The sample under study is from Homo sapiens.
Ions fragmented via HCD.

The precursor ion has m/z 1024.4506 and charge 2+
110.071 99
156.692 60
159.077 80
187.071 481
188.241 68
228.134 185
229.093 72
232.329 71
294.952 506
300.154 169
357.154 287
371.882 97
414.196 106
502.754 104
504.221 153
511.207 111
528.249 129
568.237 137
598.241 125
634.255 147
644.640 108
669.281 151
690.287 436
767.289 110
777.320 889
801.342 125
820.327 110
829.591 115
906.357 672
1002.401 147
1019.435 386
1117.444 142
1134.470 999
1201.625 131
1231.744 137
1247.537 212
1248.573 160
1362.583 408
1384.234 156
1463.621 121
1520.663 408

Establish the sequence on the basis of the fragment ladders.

A neutral mass of 2046.887 Da follows from the precursor at m/z 1024.4506 with charge 2+.

y series, reading in from the C-terminus, initial value water plus a proton (19.018):
y? 357.154: +338.136 = residues left unassigned
y? 504.221: +147.067 = F
y? 690.287: +186.066 = perhaps W, or A + D, or E + G (order unknown)
y? 777.320: +87.033 = S
y? 906.357: +129.037 = E
y? 1019.435: +113.078 = L/I
y? 1134.470: +115.035 = D
y? 1247.537: +113.067 = L/I
y? 1362.583: +115.046 = D
y? 1463.621: +101.038 = T
Last y ion to whole peptide (MH+): 584.27 = residues left unassigned

Series: b; read from: N-terminus; start: a proton (1.007):
b? 187.071: +186.064 = perhaps W, or A + D, or E + G (order unknown)
b? 300.154: +113.083 = L/I
b? 414.196: +114.042 = N
b? 528.249: +114.053 = N
b? 801.342: +273.093 = perhaps S + W (order unknown)

Given the precursor mass, the b ion at 528.249 and the y ion at 1463.621 break bonds that are 57.03 apart: G

The steps fix <gap 186.064>LNNGTDLDLES<gap 186.066>F<gap 338.136>, where a mass stands for residues that they leave open. L = Leu or Ile.

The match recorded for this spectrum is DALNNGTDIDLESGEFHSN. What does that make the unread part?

186.064: DA, 186.064 by calculation
186.066: GE, 186.064 by calculation
338.136: HSN, 338.134 by calculation
Calculated mass 2046.877 Da; observed 2046.887 Da.

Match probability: 99%
Identified fragments: 110.071 (imm. H), 159.077 (a2), 187.071 (b2), 228.134 (internal LN), 229.093 (internal NN), 300.154 (b3), 357.154 (y3), 414.196 (b4), 504.221 (y4), 511.207 (b5-NH3), 528.249 (b5), 568.237 (b6-NH3), 669.281 (b7-NH3), 690.287 (y6), 777.320 (y7), 801.342 (b8), 906.357 (y8), 1002.401 (y9-NH3), 1019.435 (y9), 1117.444 (y10-NH3), 1134.470 (y10), 1247.537 (y11), 1362.583 (y12), 1463.621 (y13), 1520.663 (y14)